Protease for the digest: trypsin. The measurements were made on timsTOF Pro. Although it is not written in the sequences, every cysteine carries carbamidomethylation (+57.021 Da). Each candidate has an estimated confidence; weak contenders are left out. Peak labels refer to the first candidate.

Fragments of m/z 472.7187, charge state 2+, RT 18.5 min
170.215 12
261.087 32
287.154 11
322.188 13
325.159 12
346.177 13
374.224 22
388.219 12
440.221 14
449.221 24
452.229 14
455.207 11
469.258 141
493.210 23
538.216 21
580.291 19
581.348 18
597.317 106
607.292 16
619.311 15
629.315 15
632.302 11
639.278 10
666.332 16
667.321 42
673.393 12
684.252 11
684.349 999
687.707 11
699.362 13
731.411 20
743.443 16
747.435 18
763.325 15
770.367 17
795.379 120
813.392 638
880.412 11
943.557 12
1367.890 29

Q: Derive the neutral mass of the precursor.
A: Using (m/z − 1.00728) × 2, the mass is 943.423 Da.

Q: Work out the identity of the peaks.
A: 322.19 is y2, 452.23 is y3-NH3, 469.26 is y3, 580.29 is y4-NH3, 597.32 is y4, 666.33 is y5-H2O, 667.32 is y5-NH3, 684.35 is y5, 795.38 is y6-H2O, 813.39 is y6

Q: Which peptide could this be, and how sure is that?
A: MESQFFR (prob. 0.99)

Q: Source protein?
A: Alpha-mannosidase (L917_08049, W2L8Z6), residues 865 to 871; the same sequence is also encoded elsewhere (other genes: 4).

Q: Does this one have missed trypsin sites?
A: Missed sites: 0.